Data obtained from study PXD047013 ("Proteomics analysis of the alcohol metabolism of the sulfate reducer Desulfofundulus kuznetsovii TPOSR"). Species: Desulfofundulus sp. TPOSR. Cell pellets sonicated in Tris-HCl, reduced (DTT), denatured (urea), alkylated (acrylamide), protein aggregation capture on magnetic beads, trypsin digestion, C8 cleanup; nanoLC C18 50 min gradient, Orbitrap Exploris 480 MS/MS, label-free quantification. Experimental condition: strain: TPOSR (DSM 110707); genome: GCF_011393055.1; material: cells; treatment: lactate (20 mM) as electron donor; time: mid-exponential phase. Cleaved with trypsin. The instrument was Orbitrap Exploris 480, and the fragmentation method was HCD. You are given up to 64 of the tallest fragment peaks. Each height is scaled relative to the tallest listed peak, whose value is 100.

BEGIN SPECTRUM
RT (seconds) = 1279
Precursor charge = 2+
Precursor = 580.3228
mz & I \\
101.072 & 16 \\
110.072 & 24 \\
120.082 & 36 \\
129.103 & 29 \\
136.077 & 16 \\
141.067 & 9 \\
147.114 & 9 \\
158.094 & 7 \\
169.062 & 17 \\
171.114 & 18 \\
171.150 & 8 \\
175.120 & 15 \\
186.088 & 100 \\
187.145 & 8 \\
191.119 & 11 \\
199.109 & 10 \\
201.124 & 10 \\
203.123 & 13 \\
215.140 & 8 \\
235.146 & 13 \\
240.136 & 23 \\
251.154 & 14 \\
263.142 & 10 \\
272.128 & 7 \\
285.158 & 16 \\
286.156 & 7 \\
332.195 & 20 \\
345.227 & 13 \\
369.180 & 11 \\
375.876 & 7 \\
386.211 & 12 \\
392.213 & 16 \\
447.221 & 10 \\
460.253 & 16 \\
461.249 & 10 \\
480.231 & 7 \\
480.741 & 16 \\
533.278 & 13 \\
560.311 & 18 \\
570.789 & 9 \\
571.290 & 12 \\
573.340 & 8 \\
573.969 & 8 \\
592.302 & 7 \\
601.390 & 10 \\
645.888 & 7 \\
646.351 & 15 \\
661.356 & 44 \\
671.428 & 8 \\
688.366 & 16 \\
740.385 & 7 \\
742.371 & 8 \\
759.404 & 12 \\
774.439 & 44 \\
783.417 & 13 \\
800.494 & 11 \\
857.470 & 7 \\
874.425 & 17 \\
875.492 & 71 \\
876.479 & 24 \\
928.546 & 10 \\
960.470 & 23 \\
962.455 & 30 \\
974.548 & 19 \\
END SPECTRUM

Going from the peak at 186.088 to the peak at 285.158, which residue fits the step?
The distance between the peaks is 99.070, which fits the residue mass of valine (V), 99.068.

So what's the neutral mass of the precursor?
M = (m/z − 1.00728) × 2 = 1158.631 Da.

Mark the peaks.
147.114 → y1 +K
332.195 → y3 +GQ
447.221 → y4 +D
560.311 → y5 +I
661.356 → y6 +T
774.439 → y7 +L
875.492 → y8 +T
974.548 → y9 +V
186.088 → b2 +AN
285.158 → b3 +V
386.211 → b4 +T
129.103 → y1-H2O
857.470 → y8-H2O
169.062 → b2-NH3
369.180 → b4-NH3
158.094 → a2
101.072 → imm(Q)

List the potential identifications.
1. ANVTLTIDGQK | 99%

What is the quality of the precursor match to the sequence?
Theoretical m/z 580.3195; mass error +5.7 ppm.

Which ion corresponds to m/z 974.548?
m/z 974.548 = y9; the last 9 residues (VTLTIDGQK), charge 1+.

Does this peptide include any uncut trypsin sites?
There are none.

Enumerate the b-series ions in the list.
b2, b3 and b4.